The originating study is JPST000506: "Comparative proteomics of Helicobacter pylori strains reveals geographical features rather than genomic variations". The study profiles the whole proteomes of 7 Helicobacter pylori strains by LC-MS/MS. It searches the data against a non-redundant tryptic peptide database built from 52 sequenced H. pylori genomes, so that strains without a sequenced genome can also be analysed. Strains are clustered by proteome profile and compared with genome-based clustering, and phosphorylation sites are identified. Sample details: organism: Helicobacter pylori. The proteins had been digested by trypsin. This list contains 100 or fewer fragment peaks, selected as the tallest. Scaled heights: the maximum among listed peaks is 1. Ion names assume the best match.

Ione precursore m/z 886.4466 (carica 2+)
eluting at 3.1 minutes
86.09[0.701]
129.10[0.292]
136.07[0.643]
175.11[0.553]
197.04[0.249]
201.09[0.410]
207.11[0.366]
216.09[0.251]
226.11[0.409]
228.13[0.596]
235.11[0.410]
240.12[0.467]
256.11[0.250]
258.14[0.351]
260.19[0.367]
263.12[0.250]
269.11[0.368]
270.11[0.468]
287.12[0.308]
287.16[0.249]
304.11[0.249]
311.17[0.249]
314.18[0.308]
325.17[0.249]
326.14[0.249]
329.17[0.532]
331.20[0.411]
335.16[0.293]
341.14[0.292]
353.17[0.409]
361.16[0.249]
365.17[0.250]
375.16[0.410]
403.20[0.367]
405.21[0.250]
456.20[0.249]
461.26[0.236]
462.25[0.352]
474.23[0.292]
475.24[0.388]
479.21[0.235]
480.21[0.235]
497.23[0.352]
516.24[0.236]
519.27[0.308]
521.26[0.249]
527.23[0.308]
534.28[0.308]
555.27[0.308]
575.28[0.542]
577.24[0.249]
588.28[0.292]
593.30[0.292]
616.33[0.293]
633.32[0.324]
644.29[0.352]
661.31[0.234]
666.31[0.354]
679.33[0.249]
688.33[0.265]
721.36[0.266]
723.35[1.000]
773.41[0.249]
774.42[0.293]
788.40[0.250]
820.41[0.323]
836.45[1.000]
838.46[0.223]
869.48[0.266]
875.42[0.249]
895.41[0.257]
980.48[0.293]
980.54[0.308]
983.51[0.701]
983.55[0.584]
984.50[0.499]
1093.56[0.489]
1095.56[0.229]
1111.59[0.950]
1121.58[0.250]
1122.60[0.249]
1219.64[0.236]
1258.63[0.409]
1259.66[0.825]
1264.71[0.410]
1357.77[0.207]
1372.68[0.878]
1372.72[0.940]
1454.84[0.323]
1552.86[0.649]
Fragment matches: 311.17 is b3-H2O+ | 314.18 is y3-NH3+ | 462.25 is y4+ | 497.23 is b5-NH3+ | 644.29 is b6-NH3+ | 723.35 is y6+ | 836.45 is y7+ | 983.51 is y8+ | 1111.59 is y9+ | 1258.63 is y10+ | 1372.68 is y11+
Possible identities:
1. INTANFQFLFNMGVR - secure
PTMs: none
Explained intensity: 19%
Bond coverage: 7 of 14
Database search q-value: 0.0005
Precursor neutral mass: 1770.879 Da
Order not shown by the fragments: I1-A4, F10-N11, M12-R15